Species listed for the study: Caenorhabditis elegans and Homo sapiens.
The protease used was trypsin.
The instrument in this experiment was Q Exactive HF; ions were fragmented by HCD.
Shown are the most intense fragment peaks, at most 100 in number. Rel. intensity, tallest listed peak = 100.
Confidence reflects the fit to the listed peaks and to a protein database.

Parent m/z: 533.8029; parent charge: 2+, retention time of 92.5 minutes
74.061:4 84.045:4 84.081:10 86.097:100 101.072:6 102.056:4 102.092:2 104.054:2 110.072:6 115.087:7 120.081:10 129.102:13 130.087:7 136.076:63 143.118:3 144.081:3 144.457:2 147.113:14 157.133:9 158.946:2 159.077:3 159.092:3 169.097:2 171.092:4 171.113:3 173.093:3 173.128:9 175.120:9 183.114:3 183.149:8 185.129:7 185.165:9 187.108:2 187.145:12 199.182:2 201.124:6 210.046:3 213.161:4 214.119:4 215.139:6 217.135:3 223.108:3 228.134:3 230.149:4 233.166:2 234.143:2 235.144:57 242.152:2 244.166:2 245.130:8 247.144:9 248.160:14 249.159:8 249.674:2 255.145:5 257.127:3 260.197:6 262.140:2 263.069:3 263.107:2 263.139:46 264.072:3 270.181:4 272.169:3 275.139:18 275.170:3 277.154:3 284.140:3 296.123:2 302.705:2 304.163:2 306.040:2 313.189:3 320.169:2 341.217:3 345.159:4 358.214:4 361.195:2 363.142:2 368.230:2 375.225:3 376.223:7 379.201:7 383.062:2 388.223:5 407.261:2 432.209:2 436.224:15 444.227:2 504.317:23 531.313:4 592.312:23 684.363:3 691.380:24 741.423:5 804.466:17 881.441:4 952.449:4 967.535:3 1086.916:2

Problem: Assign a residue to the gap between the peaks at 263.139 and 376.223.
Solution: Spacing 113.084 -> leucine or isoleucine (L/I), residue mass 113.084.

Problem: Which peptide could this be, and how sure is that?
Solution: VYIVGVGMTK
Confidence in the match: high, 99%

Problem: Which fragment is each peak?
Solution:
mz,ion
74.061,Imm-T
84.081,Imm-K-NH3
86.097,Imm-L/I
104.054,Imm-M
129.102,y1-H2O
130.087,y1-NH3
136.076,Imm-Y
147.113,y1
185.165,int. IV-CO
213.161,int. IV
214.119,int. GVG
230.149,y2-H2O
235.144,a2
245.130,b2-H2O
248.160,y2
249.159,int. YI-CO
263.139,b2
270.181,int. IVG
277.154,int. YI
313.189,int. VGVG
345.159,int. GVGM
358.214,b3-H2O
361.195,y3-H2O
376.223,b3
379.201,y3
436.224,y4
592.312,y6
691.380,y7
804.466,y8
967.535,y9

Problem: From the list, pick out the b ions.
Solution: b2 and b3.

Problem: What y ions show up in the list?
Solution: y1, y2, y3, y4, y6, y7, y8 and y9.

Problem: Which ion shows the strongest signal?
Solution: m/z 86.097: Imm-L/I, the immonium ion of leucine or isoleucine.